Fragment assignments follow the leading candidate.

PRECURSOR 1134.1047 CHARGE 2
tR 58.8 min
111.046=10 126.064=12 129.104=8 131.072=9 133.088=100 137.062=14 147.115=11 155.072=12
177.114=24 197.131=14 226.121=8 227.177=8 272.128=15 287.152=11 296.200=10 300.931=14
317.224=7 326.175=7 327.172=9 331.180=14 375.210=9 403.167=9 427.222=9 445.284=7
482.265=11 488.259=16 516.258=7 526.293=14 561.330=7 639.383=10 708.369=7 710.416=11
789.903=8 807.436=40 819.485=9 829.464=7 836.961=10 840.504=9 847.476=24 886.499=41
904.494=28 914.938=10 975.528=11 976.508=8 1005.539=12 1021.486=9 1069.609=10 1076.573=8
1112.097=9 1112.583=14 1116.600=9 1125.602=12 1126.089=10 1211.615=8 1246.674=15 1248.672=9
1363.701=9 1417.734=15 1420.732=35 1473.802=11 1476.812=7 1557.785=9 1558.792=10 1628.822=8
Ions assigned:
ion	m/z
y1-18	129.104
y1	147.115
y3	317.224
b4	427.222
y4	445.284
b5	526.293
b6	639.383
b7	710.416
b14^2	789.903
a8	819.485
b8-18	829.464
b8	847.476
prec-17^2	1125.602
y12	1420.732
y13	1557.785
y13 isotope	1558.792
y14	1628.822
Suggested sequence: TPLDVIAHPDYDIQLMQAVK
P(correct): 90%
Monoisotopic mass: 2266.1668 Da; Precursor error: +12.4 ppm; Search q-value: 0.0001; Precursor neutral mass: 2266.195 Da

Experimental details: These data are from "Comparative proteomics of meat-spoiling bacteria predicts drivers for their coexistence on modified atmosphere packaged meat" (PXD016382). Proteolysis: trypsin. The measurements used Q Exactive HF-X as the mass spectrometer and HCD for fragmentation.